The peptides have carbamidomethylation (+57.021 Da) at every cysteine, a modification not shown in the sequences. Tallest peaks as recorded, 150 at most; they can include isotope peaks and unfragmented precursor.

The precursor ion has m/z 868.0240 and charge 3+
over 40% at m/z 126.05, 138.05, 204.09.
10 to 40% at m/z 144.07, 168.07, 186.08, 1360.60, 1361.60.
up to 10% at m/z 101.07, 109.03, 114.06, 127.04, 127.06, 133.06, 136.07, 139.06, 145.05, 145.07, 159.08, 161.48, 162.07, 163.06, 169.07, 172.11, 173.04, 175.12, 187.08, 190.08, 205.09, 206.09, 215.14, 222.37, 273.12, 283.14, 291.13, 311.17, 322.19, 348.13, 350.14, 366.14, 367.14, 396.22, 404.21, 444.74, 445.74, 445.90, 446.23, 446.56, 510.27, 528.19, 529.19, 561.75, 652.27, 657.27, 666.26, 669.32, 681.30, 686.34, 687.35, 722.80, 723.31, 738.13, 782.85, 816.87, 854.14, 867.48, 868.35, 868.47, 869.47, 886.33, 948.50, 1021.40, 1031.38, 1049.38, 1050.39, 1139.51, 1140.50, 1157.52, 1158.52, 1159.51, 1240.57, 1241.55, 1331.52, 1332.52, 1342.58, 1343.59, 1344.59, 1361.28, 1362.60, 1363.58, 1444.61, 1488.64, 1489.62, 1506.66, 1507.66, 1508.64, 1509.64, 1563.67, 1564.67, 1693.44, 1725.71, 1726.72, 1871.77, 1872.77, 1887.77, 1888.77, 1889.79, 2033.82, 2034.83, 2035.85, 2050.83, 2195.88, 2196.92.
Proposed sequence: unknown
Measured neutral mass: 2601.050 Da

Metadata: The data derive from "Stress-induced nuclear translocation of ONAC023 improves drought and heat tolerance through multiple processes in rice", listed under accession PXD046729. This sample is of Oryza sativa origin. Sample conditions: strain: Zhonghua 11 (japonica); material: seedlings; extract: anti-FLAG immunoprecipitation, in-gel trypsin digest. The peptides were measured on LTQ Orbitrap Velos. Fragment m/z values are accurate only to about 0.5.